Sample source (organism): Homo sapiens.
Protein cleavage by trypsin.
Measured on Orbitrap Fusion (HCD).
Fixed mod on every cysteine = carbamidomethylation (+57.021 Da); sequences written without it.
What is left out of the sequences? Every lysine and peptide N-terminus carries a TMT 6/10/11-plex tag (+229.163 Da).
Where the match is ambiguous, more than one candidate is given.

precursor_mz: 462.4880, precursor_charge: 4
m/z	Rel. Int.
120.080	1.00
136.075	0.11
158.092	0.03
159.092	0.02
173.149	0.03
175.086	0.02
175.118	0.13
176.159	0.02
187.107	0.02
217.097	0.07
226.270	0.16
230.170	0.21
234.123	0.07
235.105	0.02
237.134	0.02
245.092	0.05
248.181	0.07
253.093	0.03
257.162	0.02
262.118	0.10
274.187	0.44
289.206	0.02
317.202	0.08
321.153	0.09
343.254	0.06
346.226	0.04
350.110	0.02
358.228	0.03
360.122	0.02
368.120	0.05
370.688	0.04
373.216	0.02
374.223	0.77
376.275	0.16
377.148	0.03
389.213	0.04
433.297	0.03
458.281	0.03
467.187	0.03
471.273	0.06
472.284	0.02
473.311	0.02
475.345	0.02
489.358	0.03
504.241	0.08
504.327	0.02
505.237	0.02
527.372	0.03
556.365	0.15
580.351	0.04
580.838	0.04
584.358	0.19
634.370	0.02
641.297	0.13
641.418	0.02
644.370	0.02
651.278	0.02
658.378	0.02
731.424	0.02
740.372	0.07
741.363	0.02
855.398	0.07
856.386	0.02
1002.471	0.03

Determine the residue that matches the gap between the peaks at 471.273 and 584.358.
Gap of 113.085 observed, consistent with residue mass 113.084 for leucine or isoleucine (L/I).

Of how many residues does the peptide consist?
14 residues.

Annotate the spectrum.
y(1) +R 175.118
y(2) +V 274.187
y(3) +D 389.213
y(4) +D 504.241
y(5) +H 641.297
y(5)²⁺ 321.153
y(6) +V 740.372
y(6)²⁺ 370.688
y(7) +D 855.398
y(8) +F 1002.471
b(1) +S 317.202
b(2) +G 374.223
b(3) +P 471.273
b(4) +L 584.358
b(5) +F 731.424
y(1)-NH3 158.092
y(2)-NH3 257.162
a(1) 289.206
a(2) 346.226
a(4) 556.365
int FN-CO 234.123
int VH 237.134
int HD 253.093
int FN 262.118
int HDD 368.120
int NFD 377.148
int DVHD 467.187
Imm-F 120.080
cleaved tag 230.170

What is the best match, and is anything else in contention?
SGPLFNFDVHDDVR, 0.99

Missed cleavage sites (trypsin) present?
No missed sites.

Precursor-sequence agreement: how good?
The error is +0.9 ppm, given a calculated m/z of 462.4876.